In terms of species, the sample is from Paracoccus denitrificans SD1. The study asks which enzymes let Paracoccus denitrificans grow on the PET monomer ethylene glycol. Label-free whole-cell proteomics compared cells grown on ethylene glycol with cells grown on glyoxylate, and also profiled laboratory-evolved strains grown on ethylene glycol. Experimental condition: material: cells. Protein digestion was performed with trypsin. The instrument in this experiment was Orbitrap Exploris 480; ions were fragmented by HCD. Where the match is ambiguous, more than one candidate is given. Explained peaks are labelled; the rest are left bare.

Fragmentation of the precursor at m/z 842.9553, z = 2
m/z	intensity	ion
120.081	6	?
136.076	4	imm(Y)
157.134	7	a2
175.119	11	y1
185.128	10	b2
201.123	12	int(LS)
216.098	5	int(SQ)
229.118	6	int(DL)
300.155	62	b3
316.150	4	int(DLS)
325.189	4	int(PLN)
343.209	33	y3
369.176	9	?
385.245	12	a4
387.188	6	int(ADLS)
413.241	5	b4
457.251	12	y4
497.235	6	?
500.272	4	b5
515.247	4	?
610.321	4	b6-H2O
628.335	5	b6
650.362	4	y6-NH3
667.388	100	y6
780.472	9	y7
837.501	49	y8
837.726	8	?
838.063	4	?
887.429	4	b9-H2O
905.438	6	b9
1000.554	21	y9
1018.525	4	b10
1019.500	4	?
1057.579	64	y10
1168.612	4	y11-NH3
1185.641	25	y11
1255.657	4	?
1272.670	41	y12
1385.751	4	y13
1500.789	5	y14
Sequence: IADLSQGYGLPLNPAR (99%)
Elemental formula: C75H121N21O23 | Bond coverage: 12 of 15 | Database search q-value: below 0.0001 | Protein's organism: Paracoccus denitrificans | Precursor neutral mass: 1683.896 Da | Residues whose order the peaks leave open: I1-A2, P11-L12, P14-A15